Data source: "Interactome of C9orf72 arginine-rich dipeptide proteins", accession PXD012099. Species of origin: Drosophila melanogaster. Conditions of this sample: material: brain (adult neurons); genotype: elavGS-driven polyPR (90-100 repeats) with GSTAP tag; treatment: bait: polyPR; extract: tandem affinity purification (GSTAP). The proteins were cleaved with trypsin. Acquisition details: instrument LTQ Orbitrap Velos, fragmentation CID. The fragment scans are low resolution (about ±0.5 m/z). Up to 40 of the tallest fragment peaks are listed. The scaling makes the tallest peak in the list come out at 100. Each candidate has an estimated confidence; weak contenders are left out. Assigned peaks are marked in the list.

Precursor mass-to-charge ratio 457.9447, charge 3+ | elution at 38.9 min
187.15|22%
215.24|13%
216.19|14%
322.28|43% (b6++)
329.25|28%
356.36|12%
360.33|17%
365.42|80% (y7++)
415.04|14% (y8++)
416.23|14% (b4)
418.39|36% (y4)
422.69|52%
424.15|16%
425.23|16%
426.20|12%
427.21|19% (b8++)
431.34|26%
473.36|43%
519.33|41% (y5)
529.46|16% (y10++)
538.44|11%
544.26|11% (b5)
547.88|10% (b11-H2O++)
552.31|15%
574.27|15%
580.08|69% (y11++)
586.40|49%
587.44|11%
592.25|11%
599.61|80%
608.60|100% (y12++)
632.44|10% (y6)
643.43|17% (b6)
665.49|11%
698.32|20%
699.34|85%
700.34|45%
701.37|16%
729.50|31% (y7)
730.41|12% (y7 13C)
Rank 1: (+57.02)-VGTTKVPLTSALK
Chance of being right: 80%
Lower-ranked matches: another sequence or form (confidence 20%)
Observed mass: 1370.812 Da